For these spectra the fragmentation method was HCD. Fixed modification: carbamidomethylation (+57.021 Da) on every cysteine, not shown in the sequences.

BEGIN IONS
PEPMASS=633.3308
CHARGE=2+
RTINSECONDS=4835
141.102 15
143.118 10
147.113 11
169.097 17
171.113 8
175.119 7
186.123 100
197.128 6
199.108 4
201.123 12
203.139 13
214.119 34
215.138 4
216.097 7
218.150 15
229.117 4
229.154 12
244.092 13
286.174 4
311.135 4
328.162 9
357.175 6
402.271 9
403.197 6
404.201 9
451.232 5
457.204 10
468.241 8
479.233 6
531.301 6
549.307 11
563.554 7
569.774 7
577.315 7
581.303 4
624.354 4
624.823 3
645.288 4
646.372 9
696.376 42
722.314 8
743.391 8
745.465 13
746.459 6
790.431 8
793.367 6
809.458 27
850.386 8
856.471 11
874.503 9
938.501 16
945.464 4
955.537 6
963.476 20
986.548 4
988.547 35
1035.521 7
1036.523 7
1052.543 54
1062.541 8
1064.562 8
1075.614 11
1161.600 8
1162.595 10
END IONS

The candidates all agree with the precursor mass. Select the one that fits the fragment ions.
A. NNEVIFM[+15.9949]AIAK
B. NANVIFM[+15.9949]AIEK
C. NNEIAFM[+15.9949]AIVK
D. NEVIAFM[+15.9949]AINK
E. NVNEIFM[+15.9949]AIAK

E fits best.

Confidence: 99%
Annotated peaks:
y1	147.113
a2	186.123
y2-NH3	201.123
b2	214.119
internal NE-CO	216.097
y2	218.150
internal NE	244.092
b3-NH3	311.135
b3	328.162
internal NEI	357.175
y4	402.271
b4	457.204
internal IFM[+15.9949]A	479.233
y5	549.307
prec-NH3 2+	624.823
y6	696.376
y7-CH4SO	745.465
y7	809.458
y8-CH4SO	874.503
y8	938.501
y9-CH4SO	988.547
y9-NH3	1035.521
y9-NH3 isotope	1036.523
y9	1052.543